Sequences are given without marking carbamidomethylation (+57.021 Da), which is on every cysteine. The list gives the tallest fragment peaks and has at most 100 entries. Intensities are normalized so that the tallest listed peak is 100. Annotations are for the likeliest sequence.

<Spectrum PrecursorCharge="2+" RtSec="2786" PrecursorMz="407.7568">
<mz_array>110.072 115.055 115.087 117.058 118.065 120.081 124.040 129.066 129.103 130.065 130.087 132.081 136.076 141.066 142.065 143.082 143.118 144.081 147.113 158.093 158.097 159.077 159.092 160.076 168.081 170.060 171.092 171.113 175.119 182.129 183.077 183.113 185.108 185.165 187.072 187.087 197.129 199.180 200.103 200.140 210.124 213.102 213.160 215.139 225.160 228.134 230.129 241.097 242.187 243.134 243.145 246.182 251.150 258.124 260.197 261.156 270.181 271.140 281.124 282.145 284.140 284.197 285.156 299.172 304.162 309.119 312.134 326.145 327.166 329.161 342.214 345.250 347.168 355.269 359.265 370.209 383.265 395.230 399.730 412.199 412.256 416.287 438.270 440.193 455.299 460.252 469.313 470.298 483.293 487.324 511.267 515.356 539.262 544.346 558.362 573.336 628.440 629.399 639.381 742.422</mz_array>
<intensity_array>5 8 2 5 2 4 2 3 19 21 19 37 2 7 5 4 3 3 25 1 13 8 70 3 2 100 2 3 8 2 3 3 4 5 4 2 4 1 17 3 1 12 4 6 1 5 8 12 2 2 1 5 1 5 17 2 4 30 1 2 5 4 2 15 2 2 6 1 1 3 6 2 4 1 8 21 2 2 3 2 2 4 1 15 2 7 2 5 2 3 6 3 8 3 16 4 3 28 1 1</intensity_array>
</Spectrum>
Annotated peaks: y1-H2O 129.103; y1-NH3 130.087; y1 147.113; a2 159.077; b2 187.072; y2 246.182; b3-H2O 282.145; y3 345.250; y4 416.287; y5 515.356; y6 628.440
Shortlist: {"GELVAVVK": "90%"}
Modifications: none; Molecular formula: C37H67N9O11; Calculated monoisotopic mass: 813.4960 Da; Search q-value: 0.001; Precursor neutral mass: 813.499 Da; Order taken from the database: G1-E2
Likely co-fragmented peptide: WAAQVIK/2 at m/z 408.24, with b2 258.124; y2 260.197; b3 329.161; y3 359.265; y4 487.324; y5 558.362; y6 629.399

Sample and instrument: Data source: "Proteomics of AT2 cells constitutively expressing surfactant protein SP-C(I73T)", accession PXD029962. The material is from Mus musculus. Sample conditions: strain: C57BL/6J; material: isolated lung alveolar type 2 cells; genotype: Sftpc I73T knock-in (I73T/CreERT). The proteins were cleaved with trypsin. Mass spectrometer: Q Exactive HF. Fragmentation method: HCD.